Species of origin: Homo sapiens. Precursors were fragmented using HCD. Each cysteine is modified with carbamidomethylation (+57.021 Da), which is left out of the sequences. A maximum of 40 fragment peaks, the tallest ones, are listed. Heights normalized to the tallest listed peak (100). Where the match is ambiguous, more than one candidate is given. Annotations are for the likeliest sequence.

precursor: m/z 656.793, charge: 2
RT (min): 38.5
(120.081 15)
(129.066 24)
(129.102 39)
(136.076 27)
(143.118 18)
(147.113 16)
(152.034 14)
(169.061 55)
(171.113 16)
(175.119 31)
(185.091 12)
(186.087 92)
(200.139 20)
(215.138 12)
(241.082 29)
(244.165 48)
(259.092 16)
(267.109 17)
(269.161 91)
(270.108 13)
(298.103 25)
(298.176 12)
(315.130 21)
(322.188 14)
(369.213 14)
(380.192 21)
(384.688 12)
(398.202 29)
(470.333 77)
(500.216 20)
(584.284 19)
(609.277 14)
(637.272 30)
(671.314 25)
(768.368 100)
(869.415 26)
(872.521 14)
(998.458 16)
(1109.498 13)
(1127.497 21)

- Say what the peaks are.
  y(6)+ = 768.368; b(2)+ = 186.087; y(2)+ = 269.161; b(2)-NH3+ = 169.061; PSWEH internal = 637.272; EE-H2O internal = 241.082; y(3)+ = 398.202; y(7)+ = 869.415; y(5)+ = 671.314; b(3)-NH3+ = 298.103; b(3)+ = 315.130; y(9)+ = 1127.497; y(3)-H2O+ = 380.192; PSWE internal = 500.216; y(4)+ = 584.284; EH internal = 267.109; EE internal = 259.092; y(8)+ = 998.458; y(9)-H2O+ = 1109.498; PS internal = 185.091; y(6)++ = 384.688

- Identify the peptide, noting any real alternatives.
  {"GQEETPSWEHI": "99%"}

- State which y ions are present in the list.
  y2, y3, y4, y5, y6, y7, y8 and y9.

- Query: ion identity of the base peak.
  Peak at m/z 768.368, assigned y(6)+: the last 6 residues (PSWEHI), charge 1+.